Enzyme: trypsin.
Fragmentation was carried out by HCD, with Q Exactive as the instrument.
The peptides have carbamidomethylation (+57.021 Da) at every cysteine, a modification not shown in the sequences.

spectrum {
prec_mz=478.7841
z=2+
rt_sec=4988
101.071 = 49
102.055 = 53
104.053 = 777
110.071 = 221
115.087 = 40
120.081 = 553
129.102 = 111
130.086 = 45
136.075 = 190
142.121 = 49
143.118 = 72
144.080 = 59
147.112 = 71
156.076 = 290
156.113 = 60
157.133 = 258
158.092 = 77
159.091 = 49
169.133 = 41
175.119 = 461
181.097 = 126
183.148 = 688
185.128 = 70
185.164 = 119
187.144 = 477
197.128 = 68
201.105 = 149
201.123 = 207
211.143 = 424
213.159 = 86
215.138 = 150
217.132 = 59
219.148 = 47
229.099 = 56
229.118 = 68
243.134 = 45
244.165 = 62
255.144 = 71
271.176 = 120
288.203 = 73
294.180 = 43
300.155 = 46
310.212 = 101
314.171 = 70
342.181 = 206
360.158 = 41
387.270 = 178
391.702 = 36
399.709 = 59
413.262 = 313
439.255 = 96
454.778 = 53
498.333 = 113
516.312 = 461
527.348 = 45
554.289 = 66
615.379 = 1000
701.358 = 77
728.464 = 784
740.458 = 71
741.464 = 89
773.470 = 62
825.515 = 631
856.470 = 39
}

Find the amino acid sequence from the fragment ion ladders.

Precursor m/z = 478.7841, charge = 2+, neutral mass = 955.554 Da.

The y-ion series, read from the C-terminus, with a start of 19.018 (water plus a proton):
y1 175.119: +156.101 = R
y2 288.203: +113.084 = L/I
y3 387.270: +99.067 = V
y4 516.312: +129.042 = E
y5 615.379: +99.067 = V
y6 728.464: +113.085 = L/I
y7 825.515: +97.051 = P
Taking the last y ion from MH+ leaves 131.05 = M

b series, read from the N-terminus, beginning at a proton (1.007):
b2 229.099: +228.092 = tentatively D + L/I, or E + V, or M + P, or N + N, order unknown
b3 342.181: +113.082 = L/I

The spectrum matches MPLVEVIR, whose calculated mass is 955.552 Da. The steps do not tell L from I, so the letters chosen there are not shown by the ladders.

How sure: 99%
Peak assignments: y1 175.119, y2 288.203, y3 387.270, y4 516.312, y5 615.379, y6 728.464, y7 825.515, y7(2+) 413.262, b2 229.099, b3 342.181, y1-17 158.092, y2-17 271.176, a2 201.105, int(PL-28) 183.148, int(LV-28) 185.164, int(VE-28) 201.123, int(PL) 211.143, int(LV) 213.159, int(VE) 229.118, int(PLV) 310.212, int(PLVE) 439.255, Imm-E 102.055, Imm-M 104.053